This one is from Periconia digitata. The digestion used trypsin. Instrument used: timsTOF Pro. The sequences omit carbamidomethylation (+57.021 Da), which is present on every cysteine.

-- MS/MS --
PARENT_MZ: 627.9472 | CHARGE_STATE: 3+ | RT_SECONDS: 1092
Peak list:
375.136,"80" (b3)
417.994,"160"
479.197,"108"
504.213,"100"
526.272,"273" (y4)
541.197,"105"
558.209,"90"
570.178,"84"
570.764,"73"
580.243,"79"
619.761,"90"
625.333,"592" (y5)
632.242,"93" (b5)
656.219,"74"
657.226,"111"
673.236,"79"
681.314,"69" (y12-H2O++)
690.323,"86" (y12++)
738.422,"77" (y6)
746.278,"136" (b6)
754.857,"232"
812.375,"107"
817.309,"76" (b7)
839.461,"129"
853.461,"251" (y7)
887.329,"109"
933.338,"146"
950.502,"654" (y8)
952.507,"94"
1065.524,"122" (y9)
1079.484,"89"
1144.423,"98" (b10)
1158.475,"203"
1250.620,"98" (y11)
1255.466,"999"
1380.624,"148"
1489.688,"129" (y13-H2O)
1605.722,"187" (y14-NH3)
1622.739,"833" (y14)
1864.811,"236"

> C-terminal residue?
R = arginine.

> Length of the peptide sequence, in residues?
It has 16 residues.

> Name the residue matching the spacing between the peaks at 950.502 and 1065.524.
For a gap of 115.022, the match is aspartate (D), with residue mass 115.027.

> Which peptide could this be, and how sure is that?
CVDQENADPDIVVDHR
How sure: near certain